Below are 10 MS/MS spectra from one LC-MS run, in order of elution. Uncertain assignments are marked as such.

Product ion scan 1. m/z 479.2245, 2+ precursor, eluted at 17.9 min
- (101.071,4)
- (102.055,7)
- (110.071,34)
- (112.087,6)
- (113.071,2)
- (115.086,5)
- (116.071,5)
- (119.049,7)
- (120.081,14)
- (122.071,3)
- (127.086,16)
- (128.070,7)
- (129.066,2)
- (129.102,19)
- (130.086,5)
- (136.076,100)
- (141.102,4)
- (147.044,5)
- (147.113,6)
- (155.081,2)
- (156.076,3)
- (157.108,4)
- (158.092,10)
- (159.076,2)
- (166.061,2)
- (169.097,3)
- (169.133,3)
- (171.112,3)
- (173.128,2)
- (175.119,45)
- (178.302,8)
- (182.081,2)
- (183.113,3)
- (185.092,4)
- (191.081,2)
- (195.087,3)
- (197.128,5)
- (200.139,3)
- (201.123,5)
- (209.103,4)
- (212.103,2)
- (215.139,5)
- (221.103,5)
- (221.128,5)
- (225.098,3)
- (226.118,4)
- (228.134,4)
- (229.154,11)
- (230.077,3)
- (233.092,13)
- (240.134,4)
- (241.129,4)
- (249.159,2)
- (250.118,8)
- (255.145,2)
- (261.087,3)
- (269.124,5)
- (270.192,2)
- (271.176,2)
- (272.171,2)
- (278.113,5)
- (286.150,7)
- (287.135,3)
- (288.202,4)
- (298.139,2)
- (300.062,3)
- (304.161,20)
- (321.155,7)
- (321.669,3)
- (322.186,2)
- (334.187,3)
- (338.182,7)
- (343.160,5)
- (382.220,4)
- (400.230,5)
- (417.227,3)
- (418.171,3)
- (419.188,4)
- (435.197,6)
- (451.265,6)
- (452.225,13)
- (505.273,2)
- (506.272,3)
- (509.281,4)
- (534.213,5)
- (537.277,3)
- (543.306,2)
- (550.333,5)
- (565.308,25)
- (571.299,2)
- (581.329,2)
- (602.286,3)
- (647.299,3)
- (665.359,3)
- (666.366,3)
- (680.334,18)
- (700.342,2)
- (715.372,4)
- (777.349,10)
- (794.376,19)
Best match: YNDLNYR
Confidence in the match: 98%
Not ruled out: n/a
Molecular formula: C42H60N12O14
Calculated mass: 956.4352 Da
Fragment annotation: 175.12 (y1 +R); 338.18 (y2 +Y); 452.23 (y3 +N); 565.31 (y4 +L); 680.33 (y5 +D); 794.38 (y6 +N); 278.11 (b2 +YN); 157.11 (y1-H2O); 158.09 (y1-NH3); 321.16 (y2-NH3); 435.20 (y3-NH3); 777.35 (y6-NH3); 261.09 (b2-NH3); 250.12 (a2); 343.16 (internal NDL); 112.09 (Imm-R-NH3); 136.08 (Imm-Y)

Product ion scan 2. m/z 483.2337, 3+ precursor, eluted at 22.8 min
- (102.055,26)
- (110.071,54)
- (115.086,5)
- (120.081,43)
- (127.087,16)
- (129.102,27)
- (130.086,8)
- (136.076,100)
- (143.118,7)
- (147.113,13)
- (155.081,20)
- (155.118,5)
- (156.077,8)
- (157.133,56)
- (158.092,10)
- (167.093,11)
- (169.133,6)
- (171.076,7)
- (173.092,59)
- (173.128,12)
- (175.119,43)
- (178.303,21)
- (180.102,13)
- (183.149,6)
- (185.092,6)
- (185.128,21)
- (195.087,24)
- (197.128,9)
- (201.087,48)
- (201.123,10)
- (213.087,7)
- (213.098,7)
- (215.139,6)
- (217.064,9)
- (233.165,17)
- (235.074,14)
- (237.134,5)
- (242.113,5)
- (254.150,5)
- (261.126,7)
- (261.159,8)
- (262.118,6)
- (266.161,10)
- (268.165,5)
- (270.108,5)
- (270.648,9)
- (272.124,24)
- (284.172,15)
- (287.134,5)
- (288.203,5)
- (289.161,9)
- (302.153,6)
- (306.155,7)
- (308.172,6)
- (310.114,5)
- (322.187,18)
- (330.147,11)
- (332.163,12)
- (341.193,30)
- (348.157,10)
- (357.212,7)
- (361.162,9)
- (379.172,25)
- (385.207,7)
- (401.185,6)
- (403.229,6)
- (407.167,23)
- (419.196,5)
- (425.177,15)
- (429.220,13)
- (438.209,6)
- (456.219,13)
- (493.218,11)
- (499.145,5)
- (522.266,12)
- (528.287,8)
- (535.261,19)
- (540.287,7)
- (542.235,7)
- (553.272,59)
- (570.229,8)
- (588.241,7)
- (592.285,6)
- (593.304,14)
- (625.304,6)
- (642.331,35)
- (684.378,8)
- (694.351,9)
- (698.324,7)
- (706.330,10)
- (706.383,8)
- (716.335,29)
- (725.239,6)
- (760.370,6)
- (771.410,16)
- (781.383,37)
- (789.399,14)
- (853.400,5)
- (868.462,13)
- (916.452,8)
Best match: AEAIM[Oxidation]SIYPDGHK
Confidence in the match: 99%
Not ruled out: n/a
Molecular formula: C63H98N16O21S
Calculated mass: 1446.6813 Da
Fragment annotation: 147.11 (y1 +K); 284.17 (y2 +H); 341.19 (y3 +G); 456.22 (y4 +D); 553.27 (y5 +P); 716.34 (y6 +Y); 916.45 (y8 +SI); 201.09 (b2 +AE); 272.12 (b3 +A); 385.21 (b4 +I); 129.10 (y1-H2O); 130.09 (y1-NH3); 266.16 (y2-H2O); 438.21 (y4-H2O); 535.26 (y5-H2O); 698.32 (y6-H2O); 173.09 (a2); 357.21 (a4); 270.11 (internal PDG); 310.11 (internal DGH); 330.15 (internal IM[Oxidation]S-H2O); 332.16 (internal AIM[Oxidation]); 348.16 (internal IM[Oxidation]S); 407.17 (internal PDGH); 419.20 (internal AIM[Oxidation]S); 102.06 (Imm-E); 110.07 (Imm-H); 136.08 (Imm-Y)

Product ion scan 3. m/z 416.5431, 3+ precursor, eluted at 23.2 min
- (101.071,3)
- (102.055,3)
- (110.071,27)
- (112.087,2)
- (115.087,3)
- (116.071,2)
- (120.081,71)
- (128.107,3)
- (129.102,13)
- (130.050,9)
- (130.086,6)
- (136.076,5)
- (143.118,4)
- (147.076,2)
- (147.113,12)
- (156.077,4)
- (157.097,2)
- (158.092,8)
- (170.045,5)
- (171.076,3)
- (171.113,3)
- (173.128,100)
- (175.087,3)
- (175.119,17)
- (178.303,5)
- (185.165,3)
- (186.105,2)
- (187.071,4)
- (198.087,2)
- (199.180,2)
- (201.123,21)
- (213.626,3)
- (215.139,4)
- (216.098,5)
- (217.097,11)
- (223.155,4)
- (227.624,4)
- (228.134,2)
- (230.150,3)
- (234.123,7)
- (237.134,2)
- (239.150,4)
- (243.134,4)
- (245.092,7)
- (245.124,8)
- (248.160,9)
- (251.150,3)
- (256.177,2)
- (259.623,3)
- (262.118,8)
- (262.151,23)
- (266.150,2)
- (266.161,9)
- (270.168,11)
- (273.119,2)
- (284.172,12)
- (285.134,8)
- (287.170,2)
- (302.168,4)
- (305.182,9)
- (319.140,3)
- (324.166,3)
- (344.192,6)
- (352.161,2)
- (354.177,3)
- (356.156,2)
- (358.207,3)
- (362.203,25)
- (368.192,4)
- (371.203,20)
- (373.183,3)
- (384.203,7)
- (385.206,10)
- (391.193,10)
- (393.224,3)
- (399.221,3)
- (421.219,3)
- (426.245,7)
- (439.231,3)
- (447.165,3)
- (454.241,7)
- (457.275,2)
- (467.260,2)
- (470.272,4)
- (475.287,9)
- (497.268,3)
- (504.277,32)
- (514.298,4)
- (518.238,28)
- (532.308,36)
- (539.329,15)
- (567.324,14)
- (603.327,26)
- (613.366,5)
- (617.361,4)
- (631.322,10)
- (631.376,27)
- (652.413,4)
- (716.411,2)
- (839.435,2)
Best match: not identified
Seems to contain ions of: VRDM[Oxidation]LILESR (3+), giving 175.12 (y1); 256.18 (b2); 262.15 (y2); 371.20 (b3); 391.19 (y3); 504.28 (y4); 518.24 (b4); 617.36 (y5); 631.32 (b5)

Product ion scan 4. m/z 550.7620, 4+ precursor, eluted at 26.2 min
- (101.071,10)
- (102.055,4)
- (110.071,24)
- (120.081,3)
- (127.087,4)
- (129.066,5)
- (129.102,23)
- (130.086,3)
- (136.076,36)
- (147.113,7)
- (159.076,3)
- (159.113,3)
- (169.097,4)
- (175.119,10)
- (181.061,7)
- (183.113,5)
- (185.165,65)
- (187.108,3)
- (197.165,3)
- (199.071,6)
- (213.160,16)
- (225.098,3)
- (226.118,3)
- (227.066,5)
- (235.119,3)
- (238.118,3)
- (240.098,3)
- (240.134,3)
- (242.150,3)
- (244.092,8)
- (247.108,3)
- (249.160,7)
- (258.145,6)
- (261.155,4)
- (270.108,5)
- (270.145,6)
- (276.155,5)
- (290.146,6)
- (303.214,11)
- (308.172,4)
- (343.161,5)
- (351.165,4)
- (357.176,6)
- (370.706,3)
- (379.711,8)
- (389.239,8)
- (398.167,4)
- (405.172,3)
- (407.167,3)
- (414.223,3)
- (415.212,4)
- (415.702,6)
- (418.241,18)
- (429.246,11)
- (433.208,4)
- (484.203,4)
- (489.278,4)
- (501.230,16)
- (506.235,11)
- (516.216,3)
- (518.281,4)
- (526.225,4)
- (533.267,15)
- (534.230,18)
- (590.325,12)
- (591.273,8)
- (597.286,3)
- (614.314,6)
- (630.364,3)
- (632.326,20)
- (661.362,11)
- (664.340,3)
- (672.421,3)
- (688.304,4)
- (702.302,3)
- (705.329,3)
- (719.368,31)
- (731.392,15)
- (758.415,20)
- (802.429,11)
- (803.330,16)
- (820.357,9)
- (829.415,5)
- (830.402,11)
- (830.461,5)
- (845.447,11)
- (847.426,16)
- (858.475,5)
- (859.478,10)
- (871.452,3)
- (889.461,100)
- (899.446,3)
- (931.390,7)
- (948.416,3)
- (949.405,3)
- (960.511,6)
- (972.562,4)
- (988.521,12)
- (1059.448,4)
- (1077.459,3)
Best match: EDGLHPGDQQYLQSVDDRK
Confidence in the match: 99%
Not ruled out: n/a
Molecular formula: C92H142N28O35
Calculated mass: 2199.0192 Da
Fragment annotation: 147.11 (y1 +K); 303.21 (y2 +R); 418.24 (y3 +D); 533.27 (y4 +D); 719.37 (y6 +SV); 847.43 (y7 +Q); 960.51 (y8 +L); 949.41 (b9); 1077.46 (b10 +Q); 129.10 (y1-H2O); 130.09 (y1-NH3); 829.42 (y7-H2O); 830.40 (y7-NH3); 415.21 (y7-H2O^2); 415.70 (y7-NH3^2); 227.07 (b2-H2O); 534.23 (b5-H2O); 688.30 (b7-H2O); 803.33 (b8-H2O); 931.39 (b9-H2O); 1059.45 (b10-H2O); 102.06 (a1); 270.11 (internal PGD); 308.17 (internal GLH); 398.17 (internal PGDQ); 407.17 (internal HPGD); 526.23 (internal PGDQQ); 101.07 (Imm-Q); 110.07 (Imm-H); 136.08 (Imm-Y)
Probable second peptide in the scan: LVSAVNEIEK (2+), giving 213.16 (b2); 276.16 (y2); 389.24 (y3); 518.28 (y4); 632.33 (y5); 731.39 (y6); 802.43 (y7); 889.46 (y8)

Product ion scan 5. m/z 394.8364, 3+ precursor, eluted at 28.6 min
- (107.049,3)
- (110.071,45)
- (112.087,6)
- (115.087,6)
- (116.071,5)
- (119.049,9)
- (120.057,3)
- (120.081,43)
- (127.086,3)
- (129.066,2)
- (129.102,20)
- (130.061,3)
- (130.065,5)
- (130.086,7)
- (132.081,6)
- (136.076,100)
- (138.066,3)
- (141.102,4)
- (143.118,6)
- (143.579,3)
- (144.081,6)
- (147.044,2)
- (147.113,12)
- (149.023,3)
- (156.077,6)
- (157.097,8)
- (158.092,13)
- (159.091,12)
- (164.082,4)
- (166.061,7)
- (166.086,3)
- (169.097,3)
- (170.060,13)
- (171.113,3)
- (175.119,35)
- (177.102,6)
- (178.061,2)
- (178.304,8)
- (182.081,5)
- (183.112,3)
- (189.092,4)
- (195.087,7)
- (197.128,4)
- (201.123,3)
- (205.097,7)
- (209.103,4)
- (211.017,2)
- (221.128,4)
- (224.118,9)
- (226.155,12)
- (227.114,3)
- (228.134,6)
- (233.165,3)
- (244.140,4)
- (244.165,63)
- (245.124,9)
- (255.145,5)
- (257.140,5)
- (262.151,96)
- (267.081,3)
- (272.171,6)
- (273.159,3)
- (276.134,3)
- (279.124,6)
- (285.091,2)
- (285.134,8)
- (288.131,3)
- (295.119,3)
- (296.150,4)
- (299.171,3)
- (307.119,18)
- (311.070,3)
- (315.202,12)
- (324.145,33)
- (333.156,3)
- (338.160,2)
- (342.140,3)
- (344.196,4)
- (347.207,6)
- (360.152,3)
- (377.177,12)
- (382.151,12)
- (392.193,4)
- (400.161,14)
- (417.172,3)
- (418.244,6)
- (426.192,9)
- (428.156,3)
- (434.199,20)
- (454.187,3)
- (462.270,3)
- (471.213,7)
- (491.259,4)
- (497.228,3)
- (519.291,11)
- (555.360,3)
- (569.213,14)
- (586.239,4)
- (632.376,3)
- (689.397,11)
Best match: no confident match

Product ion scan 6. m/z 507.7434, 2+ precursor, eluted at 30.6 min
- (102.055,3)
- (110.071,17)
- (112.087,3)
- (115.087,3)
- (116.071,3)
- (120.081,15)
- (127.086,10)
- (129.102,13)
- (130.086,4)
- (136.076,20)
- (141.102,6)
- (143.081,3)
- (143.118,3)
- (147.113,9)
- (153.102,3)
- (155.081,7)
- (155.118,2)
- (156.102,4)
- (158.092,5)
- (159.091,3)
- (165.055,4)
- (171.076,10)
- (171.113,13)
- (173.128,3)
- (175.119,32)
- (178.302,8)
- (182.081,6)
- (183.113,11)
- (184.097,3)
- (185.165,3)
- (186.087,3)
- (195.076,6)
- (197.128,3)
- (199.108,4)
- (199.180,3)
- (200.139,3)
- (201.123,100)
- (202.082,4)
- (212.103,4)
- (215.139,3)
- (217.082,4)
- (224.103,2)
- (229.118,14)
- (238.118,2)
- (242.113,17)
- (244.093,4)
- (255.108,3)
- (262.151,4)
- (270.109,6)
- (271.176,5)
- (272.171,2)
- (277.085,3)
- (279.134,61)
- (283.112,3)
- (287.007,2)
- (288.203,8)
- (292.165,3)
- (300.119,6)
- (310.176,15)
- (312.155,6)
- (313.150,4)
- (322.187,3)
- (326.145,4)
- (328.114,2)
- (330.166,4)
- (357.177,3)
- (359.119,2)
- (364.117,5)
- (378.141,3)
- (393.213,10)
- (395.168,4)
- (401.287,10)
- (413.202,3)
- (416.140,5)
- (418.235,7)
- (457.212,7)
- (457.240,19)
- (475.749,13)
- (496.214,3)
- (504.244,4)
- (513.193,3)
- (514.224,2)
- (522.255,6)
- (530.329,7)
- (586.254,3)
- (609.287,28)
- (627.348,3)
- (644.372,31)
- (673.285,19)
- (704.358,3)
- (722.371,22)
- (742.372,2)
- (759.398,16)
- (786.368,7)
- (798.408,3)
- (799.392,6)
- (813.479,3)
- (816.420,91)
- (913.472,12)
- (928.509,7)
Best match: DLLSEM[Oxidation]YK
Confidence in the match: 95%
Not ruled out: n/a
Molecular formula: C44H71N9O16S
Calculated mass: 1013.4739 Da
Fragment annotation: 147.11 (y1 +K); 310.18 (y2 +Y); 457.21 (y3 +M[Oxidation]); 586.25 (y4 +E); 673.29 (y5 +S); 786.37 (y6 +L); 229.12 (b2 +DL); 129.10 (y1-H2O); 130.09 (y1-NH3); 292.17 (y2-H2O); 393.21 (y3-CH4SO); 522.26 (y4-CH4SO); 609.29 (y5-CH4SO); 722.37 (y6-CH4SO); 201.12 (a2); 312.16 (internal LSE-H2O); 330.17 (internal LSE); 364.12 (internal SEM[Oxidation]); 102.06 (Imm-E); 136.08 (Imm-Y)

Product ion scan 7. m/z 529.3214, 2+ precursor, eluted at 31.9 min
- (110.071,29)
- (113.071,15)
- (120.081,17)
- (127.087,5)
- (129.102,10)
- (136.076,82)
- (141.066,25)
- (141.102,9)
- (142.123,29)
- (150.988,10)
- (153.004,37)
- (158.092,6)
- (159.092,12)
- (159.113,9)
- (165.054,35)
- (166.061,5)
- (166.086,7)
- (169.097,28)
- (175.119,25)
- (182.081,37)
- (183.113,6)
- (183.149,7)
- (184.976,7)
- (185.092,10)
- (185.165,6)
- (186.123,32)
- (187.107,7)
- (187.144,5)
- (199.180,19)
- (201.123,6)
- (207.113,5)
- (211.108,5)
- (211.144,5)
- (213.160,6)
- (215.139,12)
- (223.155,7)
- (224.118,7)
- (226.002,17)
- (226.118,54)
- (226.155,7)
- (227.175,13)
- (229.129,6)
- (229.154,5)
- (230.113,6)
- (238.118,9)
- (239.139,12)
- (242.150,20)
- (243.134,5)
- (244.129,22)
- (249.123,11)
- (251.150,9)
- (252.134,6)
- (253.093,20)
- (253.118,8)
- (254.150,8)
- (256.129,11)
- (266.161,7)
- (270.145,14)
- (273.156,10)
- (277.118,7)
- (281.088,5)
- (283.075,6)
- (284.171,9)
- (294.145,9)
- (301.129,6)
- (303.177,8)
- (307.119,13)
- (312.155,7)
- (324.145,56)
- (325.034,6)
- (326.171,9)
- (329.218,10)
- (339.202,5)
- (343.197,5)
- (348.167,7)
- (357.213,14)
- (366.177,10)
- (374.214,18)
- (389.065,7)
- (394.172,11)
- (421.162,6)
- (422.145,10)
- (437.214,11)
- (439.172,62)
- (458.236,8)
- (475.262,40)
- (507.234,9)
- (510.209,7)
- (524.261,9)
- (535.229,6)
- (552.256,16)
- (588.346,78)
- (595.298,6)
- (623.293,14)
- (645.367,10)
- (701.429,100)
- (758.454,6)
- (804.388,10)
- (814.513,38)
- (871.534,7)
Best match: GSVIIITGAAR
Confidence in the match: 98%
Not ruled out: n/a
Molecular formula: C46H84N14O14
Calculated mass: 1056.6291 Da
Fragment annotation: 175.12 (y1 +R); 374.21 (y4 +GAA); 475.26 (y5 +T); 588.35 (y6 +I); 701.43 (y7 +I); 814.51 (y8 +I); 244.13 (b3 +GSV); 357.21 (b4 +I); 158.09 (y1-NH3); 229.13 (y2-NH3); 458.24 (y5-NH3); 226.12 (b3-H2O); 339.20 (b4-H2O); 329.22 (a4); 230.11 (internal TGA); 343.20 (internal ITGA)

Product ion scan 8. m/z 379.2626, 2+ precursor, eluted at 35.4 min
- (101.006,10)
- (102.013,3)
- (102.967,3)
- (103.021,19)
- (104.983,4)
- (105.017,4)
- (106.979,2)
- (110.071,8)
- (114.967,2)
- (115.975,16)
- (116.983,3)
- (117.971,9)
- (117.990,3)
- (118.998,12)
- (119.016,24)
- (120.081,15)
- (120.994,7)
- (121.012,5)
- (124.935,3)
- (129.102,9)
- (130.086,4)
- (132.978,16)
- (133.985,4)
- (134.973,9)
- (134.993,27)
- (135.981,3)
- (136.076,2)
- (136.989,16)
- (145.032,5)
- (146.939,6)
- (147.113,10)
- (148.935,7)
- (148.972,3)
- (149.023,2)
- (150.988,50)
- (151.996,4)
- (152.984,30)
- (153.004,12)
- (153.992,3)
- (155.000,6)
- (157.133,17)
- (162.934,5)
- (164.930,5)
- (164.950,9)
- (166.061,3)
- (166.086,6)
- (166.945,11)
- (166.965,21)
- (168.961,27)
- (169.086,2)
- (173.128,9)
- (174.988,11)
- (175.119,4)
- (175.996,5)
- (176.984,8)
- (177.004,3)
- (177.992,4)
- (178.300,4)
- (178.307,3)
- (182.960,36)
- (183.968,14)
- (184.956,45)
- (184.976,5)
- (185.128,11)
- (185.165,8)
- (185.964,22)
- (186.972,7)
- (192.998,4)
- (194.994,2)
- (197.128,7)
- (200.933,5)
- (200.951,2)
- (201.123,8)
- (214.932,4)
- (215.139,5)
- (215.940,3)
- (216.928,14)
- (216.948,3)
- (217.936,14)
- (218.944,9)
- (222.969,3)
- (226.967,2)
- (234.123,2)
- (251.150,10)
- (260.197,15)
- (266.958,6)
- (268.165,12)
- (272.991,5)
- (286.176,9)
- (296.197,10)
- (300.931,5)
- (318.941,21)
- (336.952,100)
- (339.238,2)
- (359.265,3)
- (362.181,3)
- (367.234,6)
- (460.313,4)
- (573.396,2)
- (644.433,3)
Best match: LALTVLK
Confidence in the match: 90%
Not ruled out: n/a
Molecular formula: C36H68N8O9
Calculated mass: 756.5109 Da
Fragment annotation: 147.11 (y1 +K); 260.20 (y2 +L); 359.27 (y3 +V); 460.31 (y4 +T); 573.40 (y5 +L); 644.43 (y6 +A); 185.13 (b2 +LA); 129.10 (y1-H2O); 130.09 (y1-NH3); 157.13 (a2)

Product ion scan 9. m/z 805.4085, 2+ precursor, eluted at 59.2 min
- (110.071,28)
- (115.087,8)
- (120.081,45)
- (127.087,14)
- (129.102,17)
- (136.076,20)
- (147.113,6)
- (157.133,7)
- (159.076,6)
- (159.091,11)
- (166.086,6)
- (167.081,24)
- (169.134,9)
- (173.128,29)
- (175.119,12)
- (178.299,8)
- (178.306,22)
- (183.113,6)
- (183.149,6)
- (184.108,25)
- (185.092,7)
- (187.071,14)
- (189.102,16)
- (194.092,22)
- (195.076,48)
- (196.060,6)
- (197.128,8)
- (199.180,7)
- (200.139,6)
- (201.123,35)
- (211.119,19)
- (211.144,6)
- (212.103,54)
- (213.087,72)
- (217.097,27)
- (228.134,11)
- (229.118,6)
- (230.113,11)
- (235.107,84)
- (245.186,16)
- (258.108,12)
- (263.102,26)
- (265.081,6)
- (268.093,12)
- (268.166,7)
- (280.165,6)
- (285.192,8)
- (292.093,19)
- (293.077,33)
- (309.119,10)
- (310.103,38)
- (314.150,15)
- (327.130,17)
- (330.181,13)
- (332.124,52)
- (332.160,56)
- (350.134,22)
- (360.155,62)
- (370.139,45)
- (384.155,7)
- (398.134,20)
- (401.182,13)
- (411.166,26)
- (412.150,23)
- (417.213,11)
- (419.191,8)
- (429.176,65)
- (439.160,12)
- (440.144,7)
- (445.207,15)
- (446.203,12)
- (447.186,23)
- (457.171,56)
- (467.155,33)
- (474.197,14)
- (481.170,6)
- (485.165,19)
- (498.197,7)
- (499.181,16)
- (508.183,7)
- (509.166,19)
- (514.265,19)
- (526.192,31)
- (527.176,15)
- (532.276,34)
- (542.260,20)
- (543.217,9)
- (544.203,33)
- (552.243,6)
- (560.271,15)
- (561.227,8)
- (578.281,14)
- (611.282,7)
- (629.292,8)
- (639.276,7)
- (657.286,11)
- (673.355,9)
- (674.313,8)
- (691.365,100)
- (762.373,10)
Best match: unassigned

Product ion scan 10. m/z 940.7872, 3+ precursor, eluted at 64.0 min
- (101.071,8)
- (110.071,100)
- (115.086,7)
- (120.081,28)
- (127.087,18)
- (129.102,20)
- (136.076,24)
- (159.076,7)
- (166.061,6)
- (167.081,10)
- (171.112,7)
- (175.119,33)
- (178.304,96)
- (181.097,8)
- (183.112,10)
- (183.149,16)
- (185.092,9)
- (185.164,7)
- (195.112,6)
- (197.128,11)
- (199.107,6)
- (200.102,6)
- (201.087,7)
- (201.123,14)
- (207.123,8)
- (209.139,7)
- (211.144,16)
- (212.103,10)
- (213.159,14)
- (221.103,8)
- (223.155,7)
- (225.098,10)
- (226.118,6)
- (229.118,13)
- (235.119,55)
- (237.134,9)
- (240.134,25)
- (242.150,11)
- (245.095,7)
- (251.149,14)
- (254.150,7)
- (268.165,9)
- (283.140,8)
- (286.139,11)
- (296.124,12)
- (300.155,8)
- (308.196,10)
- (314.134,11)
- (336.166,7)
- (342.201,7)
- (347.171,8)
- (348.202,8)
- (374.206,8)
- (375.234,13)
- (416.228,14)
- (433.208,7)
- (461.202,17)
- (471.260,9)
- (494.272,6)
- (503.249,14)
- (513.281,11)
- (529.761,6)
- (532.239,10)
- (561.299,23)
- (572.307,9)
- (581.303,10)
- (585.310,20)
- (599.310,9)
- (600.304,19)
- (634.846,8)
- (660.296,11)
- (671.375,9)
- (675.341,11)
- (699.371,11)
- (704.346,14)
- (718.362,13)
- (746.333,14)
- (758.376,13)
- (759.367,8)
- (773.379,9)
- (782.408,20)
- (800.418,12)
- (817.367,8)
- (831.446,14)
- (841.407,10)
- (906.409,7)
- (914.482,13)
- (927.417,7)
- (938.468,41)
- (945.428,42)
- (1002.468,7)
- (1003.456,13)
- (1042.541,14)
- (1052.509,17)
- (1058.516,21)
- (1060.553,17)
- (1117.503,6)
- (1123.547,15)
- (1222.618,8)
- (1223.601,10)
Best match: LGDPSEFAQLVEAIVANPM[Oxidation]M[Oxidation]NGETVR
Confidence in the match: 90%
Not ruled out: n/a
Molecular formula: C120H194N32O42S2
Calculated mass: 2819.3470 Da
Fragment annotation: 175.12 (y1 +R); 375.23 (y3 +TV); 561.30 (y5 +GE); 675.34 (y6 +N); 938.47 (y17^2); 171.11 (b2 +LG); 286.14 (b3 +D); 746.33 (b7); 817.37 (b8 +A); 945.43 (b9 +Q); 1058.52 (b10 +L); 758.38 (y7-CH4SO); 1002.47 (y9-CH4SO); 927.42 (b9-H2O); 101.07 (Imm-Q); 120.08 (Imm-F)

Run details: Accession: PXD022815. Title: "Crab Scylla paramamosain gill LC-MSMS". Organism of origin: Scylla paramamosain. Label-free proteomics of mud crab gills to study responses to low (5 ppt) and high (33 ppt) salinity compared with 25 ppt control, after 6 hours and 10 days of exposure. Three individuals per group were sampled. Protein cleavage by trypsin. Acquisition: HCD on Orbitrap Fusion Lumos.